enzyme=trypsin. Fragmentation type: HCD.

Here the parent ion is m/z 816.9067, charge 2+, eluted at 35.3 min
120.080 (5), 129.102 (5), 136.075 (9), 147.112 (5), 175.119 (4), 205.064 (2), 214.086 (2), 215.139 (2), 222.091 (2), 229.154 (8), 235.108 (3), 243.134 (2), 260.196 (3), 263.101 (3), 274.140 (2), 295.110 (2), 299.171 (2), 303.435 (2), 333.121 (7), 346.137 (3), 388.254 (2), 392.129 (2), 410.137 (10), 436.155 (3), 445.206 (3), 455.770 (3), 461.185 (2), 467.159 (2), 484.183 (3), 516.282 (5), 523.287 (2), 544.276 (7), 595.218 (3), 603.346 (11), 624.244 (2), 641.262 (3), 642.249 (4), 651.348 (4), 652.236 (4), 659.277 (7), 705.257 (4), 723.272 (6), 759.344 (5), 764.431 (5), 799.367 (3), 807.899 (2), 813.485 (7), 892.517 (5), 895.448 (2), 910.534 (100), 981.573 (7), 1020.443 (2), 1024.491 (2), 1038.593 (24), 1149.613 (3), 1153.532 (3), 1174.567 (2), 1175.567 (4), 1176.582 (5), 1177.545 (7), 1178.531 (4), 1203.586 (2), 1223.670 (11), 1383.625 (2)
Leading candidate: DFM[Oxidation]GQGAPPISQQLK
Match confidence: secure, 99%
Formula: C71H113N19O23S
Monoisotopic mass: 1631.7977 Da
Intensity explained: 69%
Matched peaks: 120.08: immonium F | 129.10: y1-H2O | 147.11: y1 | 205.06: internal M[Oxidation]G | 235.11: a2 | 260.20: y2 | 263.10: b2 | 295.11: internal FM[Oxidation] | 333.12: internal M[Oxidation]GQ | 346.14: b3-CH4SO | 388.25: y3 | 392.13: b3-H2O | 410.14: b3 | 455.77: y8++ | 467.16: b4 | 523.29: internal PPISQ | 595.22: b5 | 603.35: y5 | 624.24: a6 | 651.35: internal PPISQQ | 652.24: b6 | 659.28: b7-CH4SO | 705.26: b7-H2O | 723.27: b7 | 807.90: precursor-H2O++ | 813.49: y7 | 892.52: y8-H2O | 910.53: y8 | 981.57: y9 | 1038.59: y10 | 1149.61: y11-NH3 | 1223.67: y12